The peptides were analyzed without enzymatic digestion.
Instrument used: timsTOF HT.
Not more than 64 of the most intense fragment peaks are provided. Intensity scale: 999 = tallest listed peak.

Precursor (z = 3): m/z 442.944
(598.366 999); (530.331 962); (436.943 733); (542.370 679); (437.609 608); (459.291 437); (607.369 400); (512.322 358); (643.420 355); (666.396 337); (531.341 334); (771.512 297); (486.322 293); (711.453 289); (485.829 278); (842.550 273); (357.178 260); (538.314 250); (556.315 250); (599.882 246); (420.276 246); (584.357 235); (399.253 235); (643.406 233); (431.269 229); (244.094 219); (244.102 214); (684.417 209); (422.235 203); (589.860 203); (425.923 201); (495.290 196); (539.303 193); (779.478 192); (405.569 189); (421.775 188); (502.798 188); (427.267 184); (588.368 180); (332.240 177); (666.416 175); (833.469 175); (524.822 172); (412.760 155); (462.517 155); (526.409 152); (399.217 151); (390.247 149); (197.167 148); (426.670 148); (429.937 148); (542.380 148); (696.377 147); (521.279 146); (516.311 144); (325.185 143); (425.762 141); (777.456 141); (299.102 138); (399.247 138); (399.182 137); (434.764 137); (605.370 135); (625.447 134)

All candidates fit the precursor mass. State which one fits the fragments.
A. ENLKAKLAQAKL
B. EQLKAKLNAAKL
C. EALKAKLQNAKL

A - ENLKAKLAQAKL. Totals of matched b and y ions: 15 for A, 2 for B and 1 for C.

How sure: very high
Peak assignments: 598.366 = b11²⁺, 530.331 = y5, 436.943 = parent-H2O³⁺, 542.370 = y10²⁺, 459.291 = y4, 643.420 = y6, 666.396 = b6-H2O, 771.512 = y7, 485.829 = y9²⁺, 842.550 = y8, 357.178 = b3, 556.315 = b5, 244.094 = b2, 684.417 = b6, 779.478 = b7-H2O, 421.775 = y8²⁺, 427.267 = NLKA internal, 390.247 = b7-H2O²⁺, 425.762 = b8-H2O²⁺, 399.247 = b7²⁺, 434.764 = b8²⁺